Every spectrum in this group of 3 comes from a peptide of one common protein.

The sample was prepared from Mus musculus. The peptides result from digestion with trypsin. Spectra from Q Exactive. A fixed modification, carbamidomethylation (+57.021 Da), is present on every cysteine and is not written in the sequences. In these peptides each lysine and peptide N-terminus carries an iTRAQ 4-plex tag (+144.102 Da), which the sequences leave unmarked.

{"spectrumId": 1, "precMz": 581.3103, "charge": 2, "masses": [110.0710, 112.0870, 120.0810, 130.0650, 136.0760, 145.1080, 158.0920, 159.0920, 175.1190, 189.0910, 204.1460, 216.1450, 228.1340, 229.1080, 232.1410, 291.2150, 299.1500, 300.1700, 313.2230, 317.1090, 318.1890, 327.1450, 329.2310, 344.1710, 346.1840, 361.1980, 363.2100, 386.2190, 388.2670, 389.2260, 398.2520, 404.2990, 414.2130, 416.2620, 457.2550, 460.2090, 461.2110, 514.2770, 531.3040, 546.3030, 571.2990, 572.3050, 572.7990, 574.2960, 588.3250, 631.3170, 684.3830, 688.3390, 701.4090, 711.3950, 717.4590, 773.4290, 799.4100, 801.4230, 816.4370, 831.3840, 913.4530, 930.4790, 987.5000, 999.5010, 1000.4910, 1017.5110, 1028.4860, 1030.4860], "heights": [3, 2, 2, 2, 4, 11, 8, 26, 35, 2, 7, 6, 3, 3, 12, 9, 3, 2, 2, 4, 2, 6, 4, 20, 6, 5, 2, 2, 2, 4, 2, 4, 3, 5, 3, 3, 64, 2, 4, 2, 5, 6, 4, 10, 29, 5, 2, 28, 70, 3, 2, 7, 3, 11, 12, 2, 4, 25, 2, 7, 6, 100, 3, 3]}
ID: SNDIGGLWR
Estimated confidence: secure
Ion assignments:
- immonium R-NH3, 112.09
- cleaved tag, 145.11
- y1-NH3, 158.09
- immonium W, 159.09
- y1, 175.12
- a1, 204.15
- internal IGG, 228.13
- b1, 232.14
- internal LW, 300.17
- a2, 318.19
- y2-NH3, 344.17
- b2, 346.18
- y2, 361.20
- internal GGLW, 414.21
- y3-NH3, 457.26
- b3, 461.21
- y4-NH3, 514.28
- y4, 531.30
- a4, 546.30
- y5-NH3, 571.30
- p-H2O²⁺, 572.31
- p-NH3²⁺, 572.80
- b4, 574.30
- y5, 588.33
- b5, 631.32
- y6-NH3, 684.38
- b6, 688.34
- y6, 701.41
- a7, 773.43
- y7-NH3, 799.41
- b7, 801.42
- y7, 816.44
- y8-NH3, 913.45
- y8, 930.48
- b8, 987.50

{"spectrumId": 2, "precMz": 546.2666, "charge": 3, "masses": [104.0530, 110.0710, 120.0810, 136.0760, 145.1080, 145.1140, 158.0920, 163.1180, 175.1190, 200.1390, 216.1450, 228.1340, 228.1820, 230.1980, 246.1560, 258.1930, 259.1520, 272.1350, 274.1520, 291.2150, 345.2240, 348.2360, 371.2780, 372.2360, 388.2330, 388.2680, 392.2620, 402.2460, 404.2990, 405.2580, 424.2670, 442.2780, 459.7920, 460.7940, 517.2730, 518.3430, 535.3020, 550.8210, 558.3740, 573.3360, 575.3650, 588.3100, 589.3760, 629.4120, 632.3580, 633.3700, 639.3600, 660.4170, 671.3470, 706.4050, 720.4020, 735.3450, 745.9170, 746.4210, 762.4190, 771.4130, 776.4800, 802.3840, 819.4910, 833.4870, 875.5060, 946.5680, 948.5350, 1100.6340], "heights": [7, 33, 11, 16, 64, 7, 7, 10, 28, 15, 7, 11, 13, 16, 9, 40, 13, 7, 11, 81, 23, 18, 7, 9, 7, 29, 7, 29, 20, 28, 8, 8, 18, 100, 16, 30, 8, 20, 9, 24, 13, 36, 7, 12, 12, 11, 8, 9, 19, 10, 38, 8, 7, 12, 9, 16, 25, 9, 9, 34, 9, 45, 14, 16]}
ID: LPSQSNMM(ox)ADINR
Estimated confidence: probable
Ion assignments:
- immonium M, 104.05
- cleaved tag, 145.11
- y1-NH3, 158.09
- y1, 175.12
- a1, 230.20
- b1, 258.19
- y2-NH3, 272.14
- y3, 402.25
- b3-H2O, 424.27
- b3, 442.28
- y4, 517.27
- y5, 588.31
- b5-H2O, 639.36
- y6-CH4SO, 671.35
- y6, 735.35
- b6, 771.41
- y7-CH4SO, 802.38

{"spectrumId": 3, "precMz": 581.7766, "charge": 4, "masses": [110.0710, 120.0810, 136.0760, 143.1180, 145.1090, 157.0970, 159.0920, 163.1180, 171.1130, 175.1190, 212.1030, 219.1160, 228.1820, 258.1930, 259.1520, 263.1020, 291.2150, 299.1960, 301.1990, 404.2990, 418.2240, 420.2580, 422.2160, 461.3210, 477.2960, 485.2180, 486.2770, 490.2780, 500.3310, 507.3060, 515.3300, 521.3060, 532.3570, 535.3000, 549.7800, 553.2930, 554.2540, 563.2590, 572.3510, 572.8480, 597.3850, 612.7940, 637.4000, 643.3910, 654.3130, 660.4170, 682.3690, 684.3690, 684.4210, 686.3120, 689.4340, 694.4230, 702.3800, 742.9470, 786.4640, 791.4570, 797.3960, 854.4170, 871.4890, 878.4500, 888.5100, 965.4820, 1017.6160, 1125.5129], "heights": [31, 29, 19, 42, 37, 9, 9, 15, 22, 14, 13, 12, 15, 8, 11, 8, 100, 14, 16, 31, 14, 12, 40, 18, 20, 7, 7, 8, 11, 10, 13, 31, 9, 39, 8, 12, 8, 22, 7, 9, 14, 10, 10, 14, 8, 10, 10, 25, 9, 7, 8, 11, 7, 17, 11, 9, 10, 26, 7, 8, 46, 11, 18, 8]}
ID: NYIFDGVM(ox)VCSGHYTEK
Estimated confidence: secure
Ion assignments:
- immonium H, 110.07
- immonium F, 120.08
- immonium Y, 136.08
- cleaved tag, 145.11
- internal GV, 157.10
- b1, 259.15
- internal FD, 263.10
- y1, 291.22
- y2, 420.26
- b2, 422.22
- a3, 507.31
- y3, 521.31
- b3, 535.30
- y8-H2O²⁺, 554.25
- y8²⁺, 563.26
- y9²⁺, 612.79
- y10-CH4SO²⁺, 654.31
- b4, 682.37
- y4, 684.37
- y10²⁺, 686.31
- b5, 797.40
- b6, 854.42
- y6, 878.45
- y7, 965.48
- y8, 1125.51

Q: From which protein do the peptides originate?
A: Flavin-containing monooxygenase (Gm4846, B2RWH8).

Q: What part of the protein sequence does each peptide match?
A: SNDIGGLWR (35-43), NYIFDGVMVCSGHYTEK (138-154), LPSQSNMMADINR (398-410).

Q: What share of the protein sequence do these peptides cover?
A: Coverage 7% (39/538 residues).